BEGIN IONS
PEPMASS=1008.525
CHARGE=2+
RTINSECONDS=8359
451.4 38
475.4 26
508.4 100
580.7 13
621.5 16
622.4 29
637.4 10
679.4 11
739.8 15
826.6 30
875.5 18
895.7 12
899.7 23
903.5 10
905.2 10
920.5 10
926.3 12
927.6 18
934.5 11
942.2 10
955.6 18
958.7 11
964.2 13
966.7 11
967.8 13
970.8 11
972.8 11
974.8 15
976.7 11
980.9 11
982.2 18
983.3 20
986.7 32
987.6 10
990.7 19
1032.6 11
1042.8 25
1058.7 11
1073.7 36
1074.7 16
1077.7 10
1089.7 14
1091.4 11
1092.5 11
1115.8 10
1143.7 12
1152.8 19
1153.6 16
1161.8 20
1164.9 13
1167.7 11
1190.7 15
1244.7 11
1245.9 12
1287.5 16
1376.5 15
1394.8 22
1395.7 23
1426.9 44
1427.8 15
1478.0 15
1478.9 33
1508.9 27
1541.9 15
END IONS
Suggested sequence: [+304.2071]-GIFGFTDSDC[+47.9847]IGK[+304.2071]
Assignment confidence: 90%
Formula: C76[13C]14H140N16[15N]4O29S; Monoisotopic mass: 2015.0167 Da; Matched intensity: 34%; Bond coverage: 9 of 12; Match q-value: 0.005; Protein: Tryptophan--tRNA ligase, cytoplasmic (WARS1, P23381); Taxon: Homo sapiens; Observed mass: 2015.035 Da
Fragment matches:
mz,ion
451.4,y1
475.4,b2
508.4,y2
621.5,y3
622.4,b3
679.4,b4
826.6,b5
927.6,b6
1089.7,y7
1190.7,y8
1244.7,b9
1394.8,y10
1395.7,b10
1508.9,b11
1541.9,y11

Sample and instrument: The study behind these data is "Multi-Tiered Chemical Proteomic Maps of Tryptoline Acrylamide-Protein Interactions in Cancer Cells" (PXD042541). The sample material stems from Homo sapiens. Sample details: strain: Ramos; material: cells. The proteins had been digested by trypsin. How were the ions fragmented? By CID. Fragment masses are of low resolution, good to about 0.5 m/z.